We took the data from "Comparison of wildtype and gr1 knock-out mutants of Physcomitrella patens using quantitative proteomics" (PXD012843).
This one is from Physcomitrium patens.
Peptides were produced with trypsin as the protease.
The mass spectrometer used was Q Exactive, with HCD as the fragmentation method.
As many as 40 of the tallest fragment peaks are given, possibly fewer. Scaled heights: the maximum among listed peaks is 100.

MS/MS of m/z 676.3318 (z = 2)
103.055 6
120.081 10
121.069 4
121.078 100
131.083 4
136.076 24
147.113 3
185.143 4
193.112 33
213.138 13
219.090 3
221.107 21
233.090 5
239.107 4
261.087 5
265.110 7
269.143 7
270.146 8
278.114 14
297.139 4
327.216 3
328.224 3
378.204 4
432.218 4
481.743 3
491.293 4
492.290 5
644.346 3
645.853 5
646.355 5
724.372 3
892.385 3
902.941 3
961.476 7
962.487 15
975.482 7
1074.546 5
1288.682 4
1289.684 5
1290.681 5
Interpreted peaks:
| m/z | ion |
|---|---|
| 147.113 | y1+ +K |
| 646.355 | y5+ |
| 975.482 | y8+ +DDV |
| 1074.546 | y9+ +V |
| 278.114 | b2+ +YN |
| 261.087 | b2-NH3+ |
| 136.076 | immonium Y |
Sequence: YNVDDVAEWLK
Reliability: likely
Other possibilities: none in contention